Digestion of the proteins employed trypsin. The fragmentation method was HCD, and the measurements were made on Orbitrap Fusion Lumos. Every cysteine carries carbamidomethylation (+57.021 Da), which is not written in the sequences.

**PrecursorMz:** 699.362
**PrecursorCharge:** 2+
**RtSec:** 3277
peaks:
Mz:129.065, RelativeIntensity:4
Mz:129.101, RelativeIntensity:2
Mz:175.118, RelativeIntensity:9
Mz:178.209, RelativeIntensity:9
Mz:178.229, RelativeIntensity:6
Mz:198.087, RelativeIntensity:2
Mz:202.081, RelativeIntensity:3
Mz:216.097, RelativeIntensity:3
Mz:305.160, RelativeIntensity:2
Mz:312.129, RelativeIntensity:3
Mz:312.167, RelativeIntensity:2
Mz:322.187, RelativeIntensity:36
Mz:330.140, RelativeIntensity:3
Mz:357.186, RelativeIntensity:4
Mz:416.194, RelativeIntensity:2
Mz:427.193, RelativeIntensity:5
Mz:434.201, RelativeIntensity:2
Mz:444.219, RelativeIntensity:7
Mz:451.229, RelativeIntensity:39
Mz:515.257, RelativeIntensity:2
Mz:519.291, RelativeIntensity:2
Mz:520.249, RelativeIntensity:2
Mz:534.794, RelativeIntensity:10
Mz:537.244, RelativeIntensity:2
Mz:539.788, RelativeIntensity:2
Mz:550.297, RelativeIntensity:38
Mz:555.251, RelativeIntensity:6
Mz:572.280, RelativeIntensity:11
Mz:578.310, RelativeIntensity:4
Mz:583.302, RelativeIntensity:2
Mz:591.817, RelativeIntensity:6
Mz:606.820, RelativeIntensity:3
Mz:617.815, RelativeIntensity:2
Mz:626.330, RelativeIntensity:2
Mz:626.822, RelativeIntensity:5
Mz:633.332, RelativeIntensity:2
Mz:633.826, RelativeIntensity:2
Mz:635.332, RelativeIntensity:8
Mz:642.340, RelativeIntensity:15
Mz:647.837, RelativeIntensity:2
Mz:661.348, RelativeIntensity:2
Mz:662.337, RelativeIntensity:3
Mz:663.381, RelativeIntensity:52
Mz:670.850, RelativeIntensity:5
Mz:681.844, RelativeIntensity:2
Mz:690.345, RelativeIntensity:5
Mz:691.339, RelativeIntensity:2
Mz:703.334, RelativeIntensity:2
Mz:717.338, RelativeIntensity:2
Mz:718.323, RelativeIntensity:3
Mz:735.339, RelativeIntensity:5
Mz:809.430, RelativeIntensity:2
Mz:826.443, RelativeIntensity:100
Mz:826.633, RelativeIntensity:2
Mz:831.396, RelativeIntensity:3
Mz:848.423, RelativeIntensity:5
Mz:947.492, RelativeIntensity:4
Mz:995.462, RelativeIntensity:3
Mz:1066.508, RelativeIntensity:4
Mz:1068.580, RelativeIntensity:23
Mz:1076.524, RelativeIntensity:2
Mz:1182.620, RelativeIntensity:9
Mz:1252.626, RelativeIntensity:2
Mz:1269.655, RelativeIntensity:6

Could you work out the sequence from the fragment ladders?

Precursor neutral mass is 1396.709 Da (m/z 699.362, charge state 2+).

y fragments, read from the C-terminus, starting with one water and one proton (19.018):
y1 175.118: +156.100 = R
y2 322.187: +147.069 = F
y3 451.229: +129.042 = E
y4 550.297: +99.068 = V
y5 663.381: +113.084 = L/I
y6 826.443: +163.062 = Y
y? 1068.580: +242.137 = a gap that fits E + L/I, or K + N (order open)
y? 1182.620: +114.040 = N
y? 1269.655: +87.035 = S
Step from the final y ion to the whole peptide (MH+): 128.06 = a gap that fits Q, or A + G (order open)

Stepping through the b ions from the N-terminus, beginning from a proton (1.007):
b? 129.065: +128.058 = a gap that fits Q, or A + G (order open)
b? 216.097: +87.032 = S
b? 330.140: +114.043 = N
b? 572.280: +242.140 = a gap that fits E + L/I, or K + N (order open)
b? 735.339: +163.059 = Y
b? 848.423: +113.084 = L/I
b? 947.492: +99.069 = V
b? 1076.524: +129.032 = E
From: last b ion; to: whole peptide (MH+ - H2O); difference: 303.18 = a gap that fits F + R (order open)

These steps get as far as (128.058 Da)SN(242.140 Da)YLVEFR, leaving the gaps open. I and L are not distinguished.

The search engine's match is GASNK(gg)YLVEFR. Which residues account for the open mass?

Gap 128.058 -> GA (128.059)
Gap 242.140 -> K(gg) (242.138)
Its calculated mass is 1396.710 Da, and the precursor gives 1396.709.

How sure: almost certain, 99%
Identified fragments:
  175.118 y1
  322.187 y2
  451.229 y3
  550.297 y4
  663.381 y5
  826.443 y6
  1068.580 y7
  534.794 y7++
  1182.620 y8
  591.817 y8++
  1269.655 y9
  635.332 y9++
  670.850 y10++
  129.065 b2
  216.097 b3
  330.140 b4
  572.280 b5
  735.339 b6
  848.423 b7
  947.492 b8
  1076.524 b9
  305.160 y2-NH3
  434.201 y3-NH3
  583.302 y8-NH3++
  1252.626 y9-NH3
  626.330 y9-H2O++
  626.822 y9-NH3++
  662.337 y10-NH3++
  198.087 b3-H2O
  312.129 b4-H2O
  555.251 b5-NH3
  831.396 b7-NH3
  202.081 internal SN
  357.186 internal NK(gg)
  444.219 internal SNK(gg)
  515.257 internal ASNK(gg)
  519.291 internal K(gg)YL
  520.249 internal NK(gg)Y
  633.332 internal NK(gg)YL